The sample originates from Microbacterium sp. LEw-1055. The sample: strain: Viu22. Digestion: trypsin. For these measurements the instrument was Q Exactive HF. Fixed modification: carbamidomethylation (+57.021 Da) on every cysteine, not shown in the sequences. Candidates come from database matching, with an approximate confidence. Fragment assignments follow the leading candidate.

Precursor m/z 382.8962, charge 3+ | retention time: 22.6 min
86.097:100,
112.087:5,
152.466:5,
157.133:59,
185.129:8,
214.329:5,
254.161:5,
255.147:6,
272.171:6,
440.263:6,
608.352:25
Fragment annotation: 272.17 y2, 440.26 y4, 608.35 y6, 185.13 b2, 254.16 y2-H2O, 255.15 y2-NH3, 157.13 a2, 86.10 immonium L/I, 112.09 immonium R-NH3
First choice: AITPRPAPAPR
Conf.: probable
Modifications: none | Molecular formula: C51H87N17O13 | Theoretical neutral mass: 1145.6669 Da | Precursor error: -0.1 ppm | Explained intensity: 96% | Backbone bonds with an ion: 4 of 10 | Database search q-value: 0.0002 | Order not shown by the fragments: A1-I2, T3-R5, P6-A7, P8-A9, P10-R11